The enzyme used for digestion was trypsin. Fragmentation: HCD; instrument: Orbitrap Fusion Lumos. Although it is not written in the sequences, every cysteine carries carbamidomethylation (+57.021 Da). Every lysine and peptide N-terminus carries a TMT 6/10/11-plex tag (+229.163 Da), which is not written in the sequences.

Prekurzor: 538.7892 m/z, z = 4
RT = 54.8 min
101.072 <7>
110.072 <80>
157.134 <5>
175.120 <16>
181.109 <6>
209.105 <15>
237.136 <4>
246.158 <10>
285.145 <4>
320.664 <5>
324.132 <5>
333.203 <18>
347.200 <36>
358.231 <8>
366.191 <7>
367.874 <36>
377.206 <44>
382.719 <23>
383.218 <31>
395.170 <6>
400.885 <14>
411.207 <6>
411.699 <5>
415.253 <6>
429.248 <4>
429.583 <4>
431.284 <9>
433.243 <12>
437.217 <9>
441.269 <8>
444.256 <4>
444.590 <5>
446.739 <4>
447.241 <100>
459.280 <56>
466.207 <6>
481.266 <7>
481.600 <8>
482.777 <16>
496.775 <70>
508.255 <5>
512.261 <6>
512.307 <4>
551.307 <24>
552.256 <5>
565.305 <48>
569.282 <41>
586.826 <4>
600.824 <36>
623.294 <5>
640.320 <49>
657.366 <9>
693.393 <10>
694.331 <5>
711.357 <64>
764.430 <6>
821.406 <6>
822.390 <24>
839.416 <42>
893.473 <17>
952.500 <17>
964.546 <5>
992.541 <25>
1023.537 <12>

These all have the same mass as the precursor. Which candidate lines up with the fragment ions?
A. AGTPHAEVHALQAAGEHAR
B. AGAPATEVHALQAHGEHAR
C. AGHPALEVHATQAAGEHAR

Best fit: A
Number of matched b and y ions: 28 for A, 7 for B and 13 for C.

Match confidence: near certain, 99%
Ion assignments: 175.120 y1, 246.158 y2, 383.218 y3, 512.261 y4, 569.282 y5, 285.145 y5^2+, 640.320 y6, 320.664 y6^2+, 711.357 y7, 839.416 y8, 952.500 y9, 1023.537 y10, 358.231 b2, 459.280 b3, 693.393 b5, 347.200 b5^2+, 764.430 b6, 382.719 b6^2+, 893.473 b7, 447.241 b7^2+, 992.541 b8, 496.775 b8^2+, 565.305 b9^2+, 377.206 b9^3+, 600.824 b10^2+, 400.885 b10^3+, 657.366 b11^2+, 481.266 b12^3+, 366.191 y3-NH3, 552.256 y5-NH3, 623.294 y6-NH3, 694.331 y7-NH3, 821.406 y8-H2O, 822.390 y8-NH3, 411.207 y8-H2O^2+, 411.699 y8-NH3^2+, 441.269 b3-H2O, 431.284 a3, 964.546 a8, 181.109 int HA-CO, 209.105 int HA, 237.136 int VH, 324.132 int GEH, 395.170 int AGEH, 437.217 int HAEV, 101.072 imm(Q), 110.072 imm(H), 481.600 b12^3+ 13C